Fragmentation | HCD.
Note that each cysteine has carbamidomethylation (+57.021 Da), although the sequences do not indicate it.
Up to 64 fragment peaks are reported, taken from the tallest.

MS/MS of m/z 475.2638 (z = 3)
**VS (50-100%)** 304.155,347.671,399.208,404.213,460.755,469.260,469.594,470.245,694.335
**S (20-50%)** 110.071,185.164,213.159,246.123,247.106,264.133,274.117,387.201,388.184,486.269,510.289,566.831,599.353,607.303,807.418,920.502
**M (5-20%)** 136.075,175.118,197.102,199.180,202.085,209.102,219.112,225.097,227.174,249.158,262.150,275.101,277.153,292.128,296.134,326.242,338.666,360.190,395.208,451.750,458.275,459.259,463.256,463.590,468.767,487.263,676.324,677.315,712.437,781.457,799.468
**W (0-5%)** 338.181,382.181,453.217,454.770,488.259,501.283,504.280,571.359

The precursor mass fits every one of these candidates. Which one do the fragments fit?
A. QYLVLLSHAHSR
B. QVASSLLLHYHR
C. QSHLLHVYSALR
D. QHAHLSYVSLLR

(A)

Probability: 99%
Fragment ions: 470.245 [y4], 460.755 [y8^2], 694.335 [y6], 469.594 [parent-H2O^3 iso1], 469.260 [parent-H2O^3], 347.671 [y6^2], 404.213 [y7^2], 304.155 [y5^2], 399.208 [y3], 510.289 [y9^2], 185.164 [int(LV-CO)], 607.303 [y5], 807.418 [y7], 213.159 [int(LV)], 110.071 [imm H], 486.269 [b4-H2O], 388.184 [b3-NH3], 599.353 [b5-H2O], 264.133 [a2], 274.117 [b2-H2O], 566.831 [y10^2], 920.502 [y8], 387.201 [b3-H2O], 199.180 [int(LL-CO)], 262.150 [y2], 136.075 [imm Y], 225.097 [int(SH)], 175.118 [y1], 326.242 [int(LVL)], 451.750 [y8-H2O^2], 676.324 [y6-H2O], 209.102 [int(HA)], 712.437 [b6-H2O], 227.174 [int(LL)], 338.666 [y6-H2O^2], 799.468 [b7-H2O], 395.208 [y7-H2O^2], 292.128 [b2], 277.153 [int(YL)], 249.158 [int(YL-CO)], 275.101 [b2-NH3], 197.102 [int(SH-CO)], 468.767 [b8-H2O^2], 296.134 [int(SHA)], 453.217 [y4-NH3], 501.283 [y9-H2O^2], 382.181 [y3-NH3], 338.181 [int(LSH)], 504.280 [b4]